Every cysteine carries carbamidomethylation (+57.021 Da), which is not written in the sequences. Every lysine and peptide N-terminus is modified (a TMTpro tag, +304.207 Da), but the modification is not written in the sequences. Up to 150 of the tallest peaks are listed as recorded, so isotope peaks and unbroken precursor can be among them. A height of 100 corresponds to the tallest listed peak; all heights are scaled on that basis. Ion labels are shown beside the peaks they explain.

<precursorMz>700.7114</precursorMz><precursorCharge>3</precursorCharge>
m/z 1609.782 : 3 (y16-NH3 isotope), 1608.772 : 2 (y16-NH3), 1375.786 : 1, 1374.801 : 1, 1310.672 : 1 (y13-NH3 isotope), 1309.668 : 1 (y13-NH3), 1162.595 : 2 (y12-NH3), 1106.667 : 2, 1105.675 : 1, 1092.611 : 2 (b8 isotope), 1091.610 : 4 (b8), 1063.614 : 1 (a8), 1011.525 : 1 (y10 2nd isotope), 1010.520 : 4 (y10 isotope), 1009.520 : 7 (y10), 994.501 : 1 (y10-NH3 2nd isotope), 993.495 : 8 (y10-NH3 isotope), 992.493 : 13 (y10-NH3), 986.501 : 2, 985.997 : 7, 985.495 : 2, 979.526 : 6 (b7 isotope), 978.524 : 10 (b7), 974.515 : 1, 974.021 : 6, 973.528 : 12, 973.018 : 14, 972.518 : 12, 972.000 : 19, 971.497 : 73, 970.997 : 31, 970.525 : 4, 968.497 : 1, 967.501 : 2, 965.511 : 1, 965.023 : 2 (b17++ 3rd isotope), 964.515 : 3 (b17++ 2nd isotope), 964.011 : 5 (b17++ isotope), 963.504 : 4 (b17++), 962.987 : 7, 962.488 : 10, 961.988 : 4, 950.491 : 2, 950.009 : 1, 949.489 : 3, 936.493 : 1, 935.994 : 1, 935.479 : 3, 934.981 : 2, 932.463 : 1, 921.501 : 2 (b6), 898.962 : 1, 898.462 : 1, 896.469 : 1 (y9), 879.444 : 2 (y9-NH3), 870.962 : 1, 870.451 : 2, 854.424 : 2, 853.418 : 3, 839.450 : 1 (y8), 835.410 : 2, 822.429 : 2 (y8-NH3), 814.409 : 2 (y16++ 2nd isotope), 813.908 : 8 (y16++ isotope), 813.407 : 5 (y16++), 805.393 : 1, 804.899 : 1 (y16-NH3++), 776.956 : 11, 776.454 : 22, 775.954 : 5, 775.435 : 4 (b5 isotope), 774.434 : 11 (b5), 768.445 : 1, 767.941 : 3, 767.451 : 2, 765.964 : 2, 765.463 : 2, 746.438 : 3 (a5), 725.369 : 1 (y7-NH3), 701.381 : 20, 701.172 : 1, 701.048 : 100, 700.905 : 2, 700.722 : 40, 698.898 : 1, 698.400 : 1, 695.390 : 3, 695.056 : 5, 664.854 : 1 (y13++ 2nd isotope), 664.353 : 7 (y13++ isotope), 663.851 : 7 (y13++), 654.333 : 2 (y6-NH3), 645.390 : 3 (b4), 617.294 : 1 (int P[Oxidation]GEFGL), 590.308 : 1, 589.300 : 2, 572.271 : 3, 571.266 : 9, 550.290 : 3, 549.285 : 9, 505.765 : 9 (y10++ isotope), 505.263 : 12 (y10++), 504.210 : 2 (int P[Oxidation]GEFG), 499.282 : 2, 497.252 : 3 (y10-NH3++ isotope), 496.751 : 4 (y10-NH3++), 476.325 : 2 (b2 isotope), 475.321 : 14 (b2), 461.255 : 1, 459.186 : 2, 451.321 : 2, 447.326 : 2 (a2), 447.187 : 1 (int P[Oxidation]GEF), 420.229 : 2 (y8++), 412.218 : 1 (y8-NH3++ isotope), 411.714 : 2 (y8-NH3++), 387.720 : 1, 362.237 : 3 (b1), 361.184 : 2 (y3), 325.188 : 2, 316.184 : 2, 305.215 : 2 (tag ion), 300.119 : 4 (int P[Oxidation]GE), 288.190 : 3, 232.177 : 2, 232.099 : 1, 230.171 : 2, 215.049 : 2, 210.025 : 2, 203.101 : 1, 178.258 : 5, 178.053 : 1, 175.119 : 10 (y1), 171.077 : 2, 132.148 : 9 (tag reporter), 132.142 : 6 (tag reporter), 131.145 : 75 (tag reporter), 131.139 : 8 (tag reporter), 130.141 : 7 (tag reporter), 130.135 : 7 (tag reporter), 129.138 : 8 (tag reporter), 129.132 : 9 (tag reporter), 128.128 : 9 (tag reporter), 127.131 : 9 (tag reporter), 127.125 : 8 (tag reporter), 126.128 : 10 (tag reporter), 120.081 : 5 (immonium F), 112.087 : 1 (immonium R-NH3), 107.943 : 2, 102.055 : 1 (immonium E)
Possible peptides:
* GLP[Oxidation]GEFGLP[Oxidation]GPAGPRGER, 0.75
* other, 0.25
Measured neutral mass: 2099.112 Da

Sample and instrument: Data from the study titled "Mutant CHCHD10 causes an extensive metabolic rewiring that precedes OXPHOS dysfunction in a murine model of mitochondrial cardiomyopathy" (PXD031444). Sample: Mus musculus. Experimental condition: material: heart. Digestion: trypsin. These are HCD spectra acquired on Orbitrap Fusion Lumos.